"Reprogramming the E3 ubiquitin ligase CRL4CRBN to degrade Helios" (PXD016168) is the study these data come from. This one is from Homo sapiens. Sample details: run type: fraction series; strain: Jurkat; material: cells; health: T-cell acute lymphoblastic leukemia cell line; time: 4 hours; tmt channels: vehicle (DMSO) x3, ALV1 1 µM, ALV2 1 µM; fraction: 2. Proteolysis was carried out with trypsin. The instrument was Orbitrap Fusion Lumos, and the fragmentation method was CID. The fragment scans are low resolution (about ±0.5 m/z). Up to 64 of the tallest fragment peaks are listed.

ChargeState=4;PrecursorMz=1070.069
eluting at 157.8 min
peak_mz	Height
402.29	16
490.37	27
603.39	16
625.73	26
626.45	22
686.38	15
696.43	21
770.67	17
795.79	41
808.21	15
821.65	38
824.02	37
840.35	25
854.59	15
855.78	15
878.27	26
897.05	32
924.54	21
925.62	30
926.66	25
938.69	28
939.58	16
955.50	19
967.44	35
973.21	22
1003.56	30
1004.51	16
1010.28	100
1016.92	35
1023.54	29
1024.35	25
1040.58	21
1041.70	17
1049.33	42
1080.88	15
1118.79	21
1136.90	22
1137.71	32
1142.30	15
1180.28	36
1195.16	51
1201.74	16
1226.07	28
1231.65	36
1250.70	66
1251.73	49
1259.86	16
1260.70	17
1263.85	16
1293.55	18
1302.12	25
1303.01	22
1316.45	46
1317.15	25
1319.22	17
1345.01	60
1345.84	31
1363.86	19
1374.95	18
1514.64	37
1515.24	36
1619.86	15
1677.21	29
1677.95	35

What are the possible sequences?
[+229.1629]-GDFFPPERPQQLPHGLGGIGMGLGPGGQPIDANHLNK[+229.1629] 0.99

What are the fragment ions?
402.29 = b2 | 490.37 = y2 | 603.39 = y3 | 696.43 = b4 | 821.65 = b12^2 | 824.02 = y14^2 | 840.35 = b22^3 | 854.59 = y5 | 897.05 = b24^3 | 925.62 = y6 | 938.69 = b14^2 | 967.44 = b27^3 or b15^2 | 1010.28 = b28^3 | 1023.54 = b16^2 or y7-NH3 | 1040.58 = y7 | 1041.70 = y7 isotope | 1080.88 = b18^2 | 1142.30 = b32^3 | 1180.28 = b33^3 | 1201.74 = y23^2 | 1250.70 = y9 | 1251.73 = y9 isotope | 1259.86 = b22^2 | 1316.45 = b23^2 | 1345.01 = b24^2 | 1514.64 = b28^2 | 1677.21 = b31^2

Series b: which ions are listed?
b2, b4, b12, b14, b18, b22, b23, b24, b28, b31, b32 and b33.

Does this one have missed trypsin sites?
None were missed.